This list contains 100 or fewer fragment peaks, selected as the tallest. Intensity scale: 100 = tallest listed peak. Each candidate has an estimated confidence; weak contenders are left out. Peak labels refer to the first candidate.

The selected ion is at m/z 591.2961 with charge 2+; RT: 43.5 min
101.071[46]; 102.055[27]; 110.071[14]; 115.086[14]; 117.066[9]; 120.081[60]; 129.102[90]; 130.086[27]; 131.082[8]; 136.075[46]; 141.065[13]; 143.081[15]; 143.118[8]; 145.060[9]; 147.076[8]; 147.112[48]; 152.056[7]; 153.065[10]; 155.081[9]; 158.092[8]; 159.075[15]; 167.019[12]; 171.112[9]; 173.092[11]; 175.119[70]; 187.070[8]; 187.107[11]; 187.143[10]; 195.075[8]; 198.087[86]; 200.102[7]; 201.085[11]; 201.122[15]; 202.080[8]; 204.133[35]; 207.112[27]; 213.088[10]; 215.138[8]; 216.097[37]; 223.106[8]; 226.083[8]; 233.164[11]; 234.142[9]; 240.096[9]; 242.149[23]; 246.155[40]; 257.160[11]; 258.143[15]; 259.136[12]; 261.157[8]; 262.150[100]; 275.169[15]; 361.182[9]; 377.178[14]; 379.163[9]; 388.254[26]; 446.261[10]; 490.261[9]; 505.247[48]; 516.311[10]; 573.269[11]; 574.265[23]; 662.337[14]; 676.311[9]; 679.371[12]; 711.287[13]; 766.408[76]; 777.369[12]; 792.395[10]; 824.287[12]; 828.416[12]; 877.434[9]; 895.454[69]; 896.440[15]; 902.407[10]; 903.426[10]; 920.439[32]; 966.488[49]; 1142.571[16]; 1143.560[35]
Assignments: y_1 +K = 147.112 | y_2 +Q = 275.169 | y_3 +L = 388.254 | y_4 +Q = 516.311 | y_5 +Y = 679.371 | y_6 +S = 766.408 | y_7 +E = 895.454 | y_8 +A = 966.488 | b_2 +GS = 145.060 | b_3 +A = 216.097 | y_1-H2O = 129.102 | y_1-NH3 = 130.086 | y_2-H2O = 257.160 | y_2-NH3 = 258.143 | y_7-H2O = 877.434 | b_3-H2O = 198.087 | a_2 = 117.066 | int(SYQ) = 379.163 | imm(Q) = 101.071 | imm(E) = 102.055 | imm(Y) = 136.075
Best candidate: GSAAESYQLQK, probability 0.99
Modifications: none; Elemental formula: C50H80N14O19; Calculated mass: 1180.5724 Da; Mass error: +4.4 ppm; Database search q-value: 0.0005; Protein match: peptidase Do (VC_0566, Q9KUF5); Location: 401-411; Species: Vibrio cholerae; Observed mass: 1180.578 Da

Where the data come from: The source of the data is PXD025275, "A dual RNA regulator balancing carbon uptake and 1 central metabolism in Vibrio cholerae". The sample comes from Vibrio cholerae O1 biovar El Tor str. N16961. The sample: material: cell lysate immunoprecipitate; genotype: wild type with empty vector control; treatment: anti-FLAG pull-down; medium: LB; time: mid-log phase. Digestion enzyme: trypsin. Which instrument and fragmentation? Q Exactive Plus and HCD.